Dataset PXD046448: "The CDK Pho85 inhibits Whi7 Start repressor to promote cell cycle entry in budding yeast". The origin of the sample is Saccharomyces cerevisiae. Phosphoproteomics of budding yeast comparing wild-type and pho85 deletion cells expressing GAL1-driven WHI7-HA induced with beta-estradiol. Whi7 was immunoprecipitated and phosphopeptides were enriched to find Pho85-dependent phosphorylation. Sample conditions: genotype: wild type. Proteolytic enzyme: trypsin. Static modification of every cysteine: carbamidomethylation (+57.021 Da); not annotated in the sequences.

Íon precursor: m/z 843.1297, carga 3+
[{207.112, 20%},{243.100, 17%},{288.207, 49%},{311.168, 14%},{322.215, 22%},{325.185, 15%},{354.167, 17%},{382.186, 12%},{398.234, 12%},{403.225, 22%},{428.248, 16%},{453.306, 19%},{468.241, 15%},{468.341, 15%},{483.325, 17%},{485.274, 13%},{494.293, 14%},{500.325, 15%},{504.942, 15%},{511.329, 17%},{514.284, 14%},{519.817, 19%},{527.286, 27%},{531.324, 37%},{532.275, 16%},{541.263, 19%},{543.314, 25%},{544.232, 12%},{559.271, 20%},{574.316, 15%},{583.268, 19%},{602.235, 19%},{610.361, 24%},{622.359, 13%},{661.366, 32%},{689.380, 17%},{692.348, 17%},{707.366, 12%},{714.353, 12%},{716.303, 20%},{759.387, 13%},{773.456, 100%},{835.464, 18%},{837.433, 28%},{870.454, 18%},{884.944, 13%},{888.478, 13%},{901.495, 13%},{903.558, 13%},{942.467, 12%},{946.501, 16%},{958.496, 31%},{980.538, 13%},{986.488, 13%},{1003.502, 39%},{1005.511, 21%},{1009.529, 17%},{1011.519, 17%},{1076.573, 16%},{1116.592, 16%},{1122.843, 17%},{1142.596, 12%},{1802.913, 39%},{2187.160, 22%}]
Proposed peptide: NLIGITIENIDSKLDDIEKDLR
Assignment confidence: 0.99
Other contenders: none
PTMs: none | Chemical formula: C109H187N29O39 | Calculated mass: 2526.3541 Da | Mass error: +5.2 ppm | Matched intensity: 38% | Bond coverage: 13 of 21 | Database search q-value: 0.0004 | Protein match: Regulatory protein SWI4 (SWI4, P25302) | Protein positions: 1069-1090 | Residues whose order the peaks leave open: N1-I3, N9-K13, I17-E18, L21-R22
Interpreted peaks: y2 at 288.207, y3 at 403.225, y4 at 531.324, y6 at 773.456, y7 at 888.478, y8 at 1003.502, y9 at 1116.592, y14^2+ at 837.433, y15 at 1802.913, y16^2+ at 958.496, y19 at 2187.160, b4 at 398.234, b5 at 511.329, y7-18 at 870.454, y8-17 at 986.488, b5-17 at 494.293, a5 at 483.325